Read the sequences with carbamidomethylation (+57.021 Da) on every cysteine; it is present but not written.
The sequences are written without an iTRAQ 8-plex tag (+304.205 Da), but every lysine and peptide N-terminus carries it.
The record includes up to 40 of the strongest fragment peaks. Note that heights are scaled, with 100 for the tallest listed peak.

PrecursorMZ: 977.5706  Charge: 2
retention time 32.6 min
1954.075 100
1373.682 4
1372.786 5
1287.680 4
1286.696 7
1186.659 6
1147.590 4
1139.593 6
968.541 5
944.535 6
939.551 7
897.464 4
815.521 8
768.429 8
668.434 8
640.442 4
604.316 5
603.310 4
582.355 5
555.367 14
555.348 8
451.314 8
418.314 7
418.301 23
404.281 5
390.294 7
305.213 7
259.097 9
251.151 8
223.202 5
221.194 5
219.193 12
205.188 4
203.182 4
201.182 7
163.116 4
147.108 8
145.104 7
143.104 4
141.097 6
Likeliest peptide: LHLFELEGEMK
Estimated probability: 0.99
Could also be: nothing close
Modifications: only the fixed ones
Calculated mass: 1953.0855 Da
Backbone bonds with an ion: 9 of 10
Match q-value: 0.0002
Neutral mass: 1953.127 Da
Ion assignments: [(451.314, "y1+"), (582.355, "y2+"), (768.429, "y4+"), (897.464, "y5+"), (1139.593, "y7+"), (418.301, "b1+"), (555.348, "b2+"), (668.434, "b3+"), (815.521, "b4+"), (944.535, "b5+"), (1186.659, "b7+"), (390.294, "a1+"), (640.442, "a3+"), (968.541, "precursor-H2O++"), (1954.075, "precursor+"), (305.213, "cleaved tag")]

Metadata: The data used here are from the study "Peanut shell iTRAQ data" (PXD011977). organism=Arachis hypogaea. Recorded for this sample: run type: fraction series; material: shell; extract: high-pH reversed-phase peptide fraction; itraq channels: mixed treatment conditions. Peptides were produced with trypsin as the protease. Instrument of acquisition: TripleTOF 5600.